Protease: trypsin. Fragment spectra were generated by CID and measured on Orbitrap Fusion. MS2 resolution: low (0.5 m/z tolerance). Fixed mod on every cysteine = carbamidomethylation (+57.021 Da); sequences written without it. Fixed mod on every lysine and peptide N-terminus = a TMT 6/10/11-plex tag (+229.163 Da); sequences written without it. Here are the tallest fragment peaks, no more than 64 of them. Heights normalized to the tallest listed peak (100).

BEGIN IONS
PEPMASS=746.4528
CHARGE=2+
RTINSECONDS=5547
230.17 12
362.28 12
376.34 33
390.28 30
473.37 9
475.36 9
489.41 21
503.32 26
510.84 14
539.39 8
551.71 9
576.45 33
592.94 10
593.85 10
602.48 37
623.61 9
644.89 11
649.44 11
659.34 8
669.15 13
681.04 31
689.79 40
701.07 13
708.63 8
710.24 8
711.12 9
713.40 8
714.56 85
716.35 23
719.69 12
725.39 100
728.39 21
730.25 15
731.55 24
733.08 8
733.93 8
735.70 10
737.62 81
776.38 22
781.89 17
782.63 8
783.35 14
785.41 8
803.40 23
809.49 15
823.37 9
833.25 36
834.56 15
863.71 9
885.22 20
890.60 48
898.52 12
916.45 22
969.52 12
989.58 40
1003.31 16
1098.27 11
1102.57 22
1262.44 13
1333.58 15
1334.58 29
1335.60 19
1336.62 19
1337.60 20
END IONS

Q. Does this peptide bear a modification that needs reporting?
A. None.

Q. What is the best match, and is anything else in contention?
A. CIVNSISLK [secure]

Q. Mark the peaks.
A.
a1	362.28
y1	376.34
b1	390.28
a2	475.36
y2	489.41
b2	503.32
y3	576.45
b3	602.48
y4	689.79
b4	716.35
precursor-18^2	737.62
y5	776.38
b5-18	785.41
b5	803.40
y6	890.60
b6-18	898.52
b6	916.45
y7	989.58
y8	1102.57

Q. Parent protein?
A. Methionine synthase (MTR, Q99707), residues 467 to 475.

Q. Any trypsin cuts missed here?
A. None were missed.

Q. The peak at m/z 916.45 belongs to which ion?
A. Peak m/z 916.45 -> b6: the first 6 residues (CIVNSI), charge 1+.

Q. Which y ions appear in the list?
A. y1, y2, y3, y4, y5, y6, y7 and y8.